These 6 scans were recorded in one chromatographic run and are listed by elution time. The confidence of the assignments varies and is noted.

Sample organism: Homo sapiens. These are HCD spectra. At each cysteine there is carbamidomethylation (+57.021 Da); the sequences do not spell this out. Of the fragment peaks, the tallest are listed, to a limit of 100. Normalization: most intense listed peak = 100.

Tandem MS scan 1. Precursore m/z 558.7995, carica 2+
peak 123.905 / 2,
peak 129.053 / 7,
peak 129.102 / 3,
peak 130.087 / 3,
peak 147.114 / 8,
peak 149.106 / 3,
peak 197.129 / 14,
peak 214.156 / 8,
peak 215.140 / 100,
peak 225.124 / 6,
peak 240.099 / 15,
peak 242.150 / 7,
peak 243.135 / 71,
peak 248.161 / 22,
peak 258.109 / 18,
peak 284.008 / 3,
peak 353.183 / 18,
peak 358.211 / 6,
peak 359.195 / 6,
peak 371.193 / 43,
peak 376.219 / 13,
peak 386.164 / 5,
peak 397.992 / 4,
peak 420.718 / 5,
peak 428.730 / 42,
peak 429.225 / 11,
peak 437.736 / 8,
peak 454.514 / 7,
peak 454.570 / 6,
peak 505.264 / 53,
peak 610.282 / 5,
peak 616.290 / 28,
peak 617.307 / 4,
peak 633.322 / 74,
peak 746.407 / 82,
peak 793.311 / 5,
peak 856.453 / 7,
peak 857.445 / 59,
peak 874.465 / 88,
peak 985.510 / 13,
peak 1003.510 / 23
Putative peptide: LEQLQEQTK (99%)
Modified residues: none; Elemental formula: C47H81N13O18; Calculated mass: 1115.5823 Da; Mass error: +2.0 ppm; Protein match: A-type potassium channel modulatory protein KCNIP2 (KCNIP2, Q9NS61); Taxon: Homo sapiens
Interpreted peaks: 129.102 -> y1-H2O, 130.087 -> y1-NH3, 147.114 -> y1, 214.156 -> int QL-CO, 215.140 -> a2, 225.124 -> b2-H2O, 240.099 -> int EQ-H2O, 242.150 -> int QL, 243.135 -> b2, 248.161 -> y2, 258.109 -> int EQ, 353.183 -> b3-H2O, 358.211 -> y3-H2O, 359.195 -> y3-NH3, 371.193 -> b3, 376.219 -> y3, 428.730 -> y7-H2O 2+, 429.225 -> y7-NH3 2+, 437.736 -> y7 2+, 505.264 -> y4, 616.290 -> y5-NH3, 633.322 -> y5, 746.407 -> y6, 856.453 -> y7-H2O, 857.445 -> y7-NH3, 874.465 -> y7, 1003.510 -> y8

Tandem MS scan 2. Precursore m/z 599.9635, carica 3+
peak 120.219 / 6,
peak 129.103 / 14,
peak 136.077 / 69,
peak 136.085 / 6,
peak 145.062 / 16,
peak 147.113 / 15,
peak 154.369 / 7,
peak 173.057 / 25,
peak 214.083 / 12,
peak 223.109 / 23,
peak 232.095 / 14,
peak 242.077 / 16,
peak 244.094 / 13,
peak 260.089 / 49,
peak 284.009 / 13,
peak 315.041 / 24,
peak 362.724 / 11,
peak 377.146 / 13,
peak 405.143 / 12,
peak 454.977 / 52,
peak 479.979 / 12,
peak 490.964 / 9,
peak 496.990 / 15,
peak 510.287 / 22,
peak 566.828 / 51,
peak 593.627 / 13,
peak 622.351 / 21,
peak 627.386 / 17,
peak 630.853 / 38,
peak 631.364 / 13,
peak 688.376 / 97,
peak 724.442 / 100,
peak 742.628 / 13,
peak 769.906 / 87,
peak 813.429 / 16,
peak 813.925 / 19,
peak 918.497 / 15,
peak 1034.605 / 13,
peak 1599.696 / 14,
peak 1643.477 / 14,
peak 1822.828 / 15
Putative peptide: DGSYDQLTGHPPGPTKK (99%)
Modified residues: none; Elemental formula: C78H120N22O27; Calculated mass: 1796.8693 Da; Mass error: -0.4 ppm; Protein match: A-type potassium channel modulatory protein KCNIP2 (KCNIP2, Q9NS61); Taxon: Homo sapiens
Interpreted peaks: 129.103 -> y1-H2O, 136.077 -> imm Y, 145.062 -> a2, 147.113 -> y1, 173.057 -> b2, 232.095 -> a3, 242.077 -> b3-H2O, 244.094 -> int DQ, 260.089 -> b3, 362.724 -> y7 2+, 405.143 -> b4-H2O, 510.287 -> y10 2+, 566.828 -> y11 2+, 622.351 -> y12-NH3 2+, 627.386 -> y6, 630.853 -> y12 2+, 688.376 -> y13 2+, 724.442 -> y7, 769.906 -> y14 2+, 813.429 -> y15 2+, 813.925 -> y15 2+ isotope

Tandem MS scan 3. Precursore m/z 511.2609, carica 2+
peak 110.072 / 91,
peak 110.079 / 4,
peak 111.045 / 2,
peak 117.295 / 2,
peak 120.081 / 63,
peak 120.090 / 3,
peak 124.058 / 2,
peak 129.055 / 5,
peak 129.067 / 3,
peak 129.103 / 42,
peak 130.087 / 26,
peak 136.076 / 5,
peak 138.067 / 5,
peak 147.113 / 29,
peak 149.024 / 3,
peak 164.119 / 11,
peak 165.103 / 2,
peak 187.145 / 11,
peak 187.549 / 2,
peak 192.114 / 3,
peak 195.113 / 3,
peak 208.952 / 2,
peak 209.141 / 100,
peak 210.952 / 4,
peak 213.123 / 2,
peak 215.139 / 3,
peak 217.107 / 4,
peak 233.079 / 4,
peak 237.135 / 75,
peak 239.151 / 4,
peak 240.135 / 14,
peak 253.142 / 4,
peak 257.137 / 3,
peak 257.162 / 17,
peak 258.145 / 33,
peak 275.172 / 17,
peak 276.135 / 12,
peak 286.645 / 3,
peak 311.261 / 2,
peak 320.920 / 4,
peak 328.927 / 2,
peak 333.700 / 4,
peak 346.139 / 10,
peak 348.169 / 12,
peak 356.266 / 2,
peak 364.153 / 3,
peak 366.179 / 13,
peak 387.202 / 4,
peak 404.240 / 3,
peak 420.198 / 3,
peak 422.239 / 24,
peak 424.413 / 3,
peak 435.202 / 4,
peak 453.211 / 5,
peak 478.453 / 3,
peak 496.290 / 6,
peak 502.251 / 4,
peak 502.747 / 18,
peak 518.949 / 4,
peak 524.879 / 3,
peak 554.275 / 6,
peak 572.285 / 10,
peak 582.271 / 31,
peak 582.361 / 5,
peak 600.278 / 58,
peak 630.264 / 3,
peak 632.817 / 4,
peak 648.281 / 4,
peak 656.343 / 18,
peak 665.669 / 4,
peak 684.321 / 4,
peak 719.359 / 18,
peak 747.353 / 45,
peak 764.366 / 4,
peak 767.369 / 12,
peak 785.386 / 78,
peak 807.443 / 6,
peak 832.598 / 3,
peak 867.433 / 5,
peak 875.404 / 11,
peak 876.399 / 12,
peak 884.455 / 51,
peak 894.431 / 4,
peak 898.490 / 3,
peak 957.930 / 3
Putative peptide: HVESFFQK (99%)
Modified residues: none; Elemental formula: C48H68N12O13; Calculated mass: 1020.5029 Da; Mass error: +4.3 ppm; Protein match: A-type potassium channel modulatory protein KCNIP2 (KCNIP2, Q9NS61); Taxon: Homo sapiens
Interpreted peaks: 110.072 -> imm H, 120.081 -> imm F, 129.103 -> y1-H2O, 130.087 -> y1-NH3, 147.113 -> y1, 209.141 -> a2, 237.135 -> b2, 257.162 -> y2-H2O, 258.145 -> y2-NH3, 275.172 -> y2, 276.135 -> int FQ, 346.139 -> int ESF-H2O, 348.169 -> b3-H2O, 364.153 -> int ESF, 366.179 -> b3, 422.239 -> y3, 435.202 -> b4-H2O, 453.211 -> b4, 502.251 -> precursor-H2O 2+, 502.747 -> precursor-NH3 2+, 572.285 -> a5, 582.271 -> b5-H2O, 600.278 -> b5, 656.343 -> y5, 719.359 -> a6, 747.353 -> b6, 767.369 -> y6-H2O, 785.386 -> y6, 867.433 -> y7-NH3, 875.404 -> b7, 876.399 -> b7 isotope, 884.455 -> y7

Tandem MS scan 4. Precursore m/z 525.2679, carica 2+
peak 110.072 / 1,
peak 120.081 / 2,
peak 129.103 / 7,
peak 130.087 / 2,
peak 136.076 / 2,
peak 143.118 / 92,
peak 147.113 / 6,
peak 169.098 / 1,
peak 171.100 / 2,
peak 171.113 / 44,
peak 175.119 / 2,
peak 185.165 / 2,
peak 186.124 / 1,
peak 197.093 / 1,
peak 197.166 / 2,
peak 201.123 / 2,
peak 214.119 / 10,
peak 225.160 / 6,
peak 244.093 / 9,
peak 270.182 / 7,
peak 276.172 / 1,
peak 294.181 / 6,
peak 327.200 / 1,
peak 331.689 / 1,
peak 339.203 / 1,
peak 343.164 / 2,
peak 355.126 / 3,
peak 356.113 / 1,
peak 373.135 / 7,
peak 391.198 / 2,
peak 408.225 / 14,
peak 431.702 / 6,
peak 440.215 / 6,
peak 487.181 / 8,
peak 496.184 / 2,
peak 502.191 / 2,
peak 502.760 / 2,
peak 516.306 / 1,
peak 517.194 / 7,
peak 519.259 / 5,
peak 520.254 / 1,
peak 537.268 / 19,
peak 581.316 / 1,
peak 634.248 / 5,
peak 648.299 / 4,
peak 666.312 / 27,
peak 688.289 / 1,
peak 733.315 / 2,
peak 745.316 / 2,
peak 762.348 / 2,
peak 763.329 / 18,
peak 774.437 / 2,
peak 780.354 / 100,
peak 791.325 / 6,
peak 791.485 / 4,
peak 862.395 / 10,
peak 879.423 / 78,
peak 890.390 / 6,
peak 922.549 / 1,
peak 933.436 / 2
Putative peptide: GIVNEENFK (99%)
Modified residues: none; Elemental formula: C46H72N12O16; Calculated mass: 1048.5189 Da; Mass error: +2.2 ppm; Protein match: A-type potassium channel modulatory protein KCNIP2 (KCNIP2, Q9NS61); Taxon: Homo sapiens
Interpreted peaks: 120.081 -> imm F, 129.103 -> y1-H2O, 130.087 -> y1-NH3, 143.118 -> a2, 147.113 -> y1, 171.113 -> b2, 186.124 -> int VN-CO, 214.119 -> int VN, 244.093 -> int NE, 270.182 -> b3, 276.172 -> y2-H2O, 294.181 -> y2, 343.164 -> int VNE, 355.126 -> int NEE-H2O, 373.135 -> int NEE, 391.198 -> y3-NH3, 408.225 -> y3, 431.702 -> y7-NH3 2+, 440.215 -> y7 2+, 487.181 -> int NEEN, 519.259 -> y4-H2O, 537.268 -> y4, 648.299 -> y5-H2O, 666.312 -> y5, 762.348 -> y6-H2O, 763.329 -> y6-NH3, 780.354 -> y6, 862.395 -> y7-NH3, 879.423 -> y7

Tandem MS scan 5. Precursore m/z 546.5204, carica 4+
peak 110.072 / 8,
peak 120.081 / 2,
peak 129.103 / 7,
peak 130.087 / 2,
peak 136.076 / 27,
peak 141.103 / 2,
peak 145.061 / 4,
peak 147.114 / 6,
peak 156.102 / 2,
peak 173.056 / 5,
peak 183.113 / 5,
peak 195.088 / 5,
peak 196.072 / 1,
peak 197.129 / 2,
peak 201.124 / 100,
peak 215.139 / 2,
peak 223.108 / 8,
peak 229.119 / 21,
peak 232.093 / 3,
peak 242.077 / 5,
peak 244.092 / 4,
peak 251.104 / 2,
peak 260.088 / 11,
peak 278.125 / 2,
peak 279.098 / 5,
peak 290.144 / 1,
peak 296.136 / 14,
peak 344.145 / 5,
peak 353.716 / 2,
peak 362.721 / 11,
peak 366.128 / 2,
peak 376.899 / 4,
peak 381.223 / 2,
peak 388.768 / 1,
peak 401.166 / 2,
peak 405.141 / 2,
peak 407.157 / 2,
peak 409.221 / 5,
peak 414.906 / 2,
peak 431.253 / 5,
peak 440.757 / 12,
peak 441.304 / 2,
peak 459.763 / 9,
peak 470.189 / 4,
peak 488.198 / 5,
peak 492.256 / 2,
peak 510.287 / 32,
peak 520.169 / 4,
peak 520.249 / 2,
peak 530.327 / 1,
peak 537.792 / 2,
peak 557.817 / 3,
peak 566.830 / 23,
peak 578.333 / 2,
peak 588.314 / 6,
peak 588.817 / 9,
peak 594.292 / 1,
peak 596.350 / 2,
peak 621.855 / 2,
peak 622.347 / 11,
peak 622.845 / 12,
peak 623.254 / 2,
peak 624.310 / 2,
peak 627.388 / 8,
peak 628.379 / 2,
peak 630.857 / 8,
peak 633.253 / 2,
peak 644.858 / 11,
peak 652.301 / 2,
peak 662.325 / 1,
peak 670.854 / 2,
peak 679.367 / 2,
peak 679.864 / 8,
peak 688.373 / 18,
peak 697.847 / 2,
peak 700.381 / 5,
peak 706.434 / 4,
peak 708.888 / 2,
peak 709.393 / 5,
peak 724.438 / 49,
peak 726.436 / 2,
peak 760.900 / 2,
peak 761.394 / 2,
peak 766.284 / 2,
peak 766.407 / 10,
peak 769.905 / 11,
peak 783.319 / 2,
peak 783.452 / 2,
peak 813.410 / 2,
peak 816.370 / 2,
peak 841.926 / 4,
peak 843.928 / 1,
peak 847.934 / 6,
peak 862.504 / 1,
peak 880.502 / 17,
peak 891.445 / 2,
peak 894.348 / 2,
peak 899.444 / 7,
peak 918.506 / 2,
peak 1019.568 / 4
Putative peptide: RDLDGSYDQLTGHPPGPTKK selected as M+1 (80%); else R(+0.98)DLDGSYDQLTGHPPGPTKK (10%)
Protein match: A-type potassium channel modulatory protein KCNIP2 (KCNIP2, Q9NS61); Taxon: Homo sapiens
Interpreted peaks (top candidate): 110.072 -> imm H, 129.103 -> y1-H2O, 130.087 -> y1-NH3, 136.076 -> imm Y, 145.061 -> int GS, 147.114 -> y1, 173.056 -> int DG, 195.088 -> int GH, 197.129 -> int LT-H2O, 201.124 -> int DL-CO, 215.139 -> int LT, 223.108 -> int SY-CO, 229.119 -> int DL, 242.077 -> int DGS-H2O, 244.092 -> int DQ, 251.104 -> int SY, 260.088 -> int DGS, 278.125 -> int TGH-H2O, 279.098 -> int YD, 296.136 -> int TGH, 344.145 -> int DLD, 353.716 -> y7-H2O 2+, 362.721 -> y7 2+, 366.128 -> int SYD, 401.166 -> int DLDG, 407.157 -> int YDQ, 409.221 -> int LTGH, 431.253 -> y8 2+, 459.763 -> y9 2+, 510.287 -> y10 2+, 530.327 -> y5, 566.830 -> y11 2+, 578.333 -> int PPGPTK, 621.855 -> y12-H2O 2+, 622.347 -> y12-NH3 2+, 622.845 -> y12-NH3 2+ isotope, 627.388 -> y6, 630.857 -> y12 2+, 652.301 -> b12-H2O 2+, 679.367 -> y13-H2O 2+, 679.864 -> y13-NH3 2+, 688.373 -> y13 2+, 706.434 -> y7-H2O, 724.438 -> y7, 760.900 -> y14-H2O 2+, 761.394 -> y14-NH3 2+, 769.905 -> y14 2+, 841.926 -> y16 2+, 899.444 -> y17 2+, 1019.568 -> y10

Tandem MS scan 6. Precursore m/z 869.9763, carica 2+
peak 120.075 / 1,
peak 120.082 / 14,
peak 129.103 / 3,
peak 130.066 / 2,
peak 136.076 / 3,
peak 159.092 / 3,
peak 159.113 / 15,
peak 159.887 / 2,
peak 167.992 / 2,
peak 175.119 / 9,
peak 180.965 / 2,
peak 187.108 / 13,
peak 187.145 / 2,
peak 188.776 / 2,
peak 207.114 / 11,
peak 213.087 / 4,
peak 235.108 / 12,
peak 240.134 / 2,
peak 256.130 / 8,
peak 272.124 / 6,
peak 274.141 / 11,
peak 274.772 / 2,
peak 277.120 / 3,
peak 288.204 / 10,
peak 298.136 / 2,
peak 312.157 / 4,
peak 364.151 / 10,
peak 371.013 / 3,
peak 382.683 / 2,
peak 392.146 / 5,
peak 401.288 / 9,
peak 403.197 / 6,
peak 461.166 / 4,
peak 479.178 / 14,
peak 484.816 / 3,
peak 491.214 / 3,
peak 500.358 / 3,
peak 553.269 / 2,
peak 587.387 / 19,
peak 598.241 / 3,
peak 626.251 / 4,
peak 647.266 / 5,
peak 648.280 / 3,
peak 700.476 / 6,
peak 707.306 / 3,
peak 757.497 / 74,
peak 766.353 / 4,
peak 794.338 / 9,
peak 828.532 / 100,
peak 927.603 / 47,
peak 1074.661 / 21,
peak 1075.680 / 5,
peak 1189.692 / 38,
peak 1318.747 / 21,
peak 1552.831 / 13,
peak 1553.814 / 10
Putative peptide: SVSFEDFVAGLSVILR (99%)
Modified residues: none; Elemental formula: C80H127N19O24; Calculated mass: 1737.9301 Da; Mass error: +4.5 ppm; Protein match: A-type potassium channel modulatory protein KCNIP2 (KCNIP2, Q9NS61); Taxon: Homo sapiens
Interpreted peaks: 120.082 -> imm F, 159.113 -> a2, 175.119 -> y1, 187.108 -> b2, 207.114 -> int SF-CO, 235.108 -> int SF, 256.130 -> b3-H2O, 274.141 -> b3, 277.120 -> int FE, 288.204 -> y2, 364.151 -> int SFE, 392.146 -> int FED, 401.288 -> y3, 403.197 -> b4-H2O, 479.178 -> int SFED, 491.214 -> int EDFV, 500.358 -> y4, 587.387 -> y5, 647.266 -> b6-H2O, 700.476 -> y6, 757.497 -> y7, 794.338 -> b7-H2O, 828.532 -> y8, 927.603 -> y9, 1074.661 -> y10, 1189.692 -> y11, 1318.747 -> y12, 1552.831 -> y14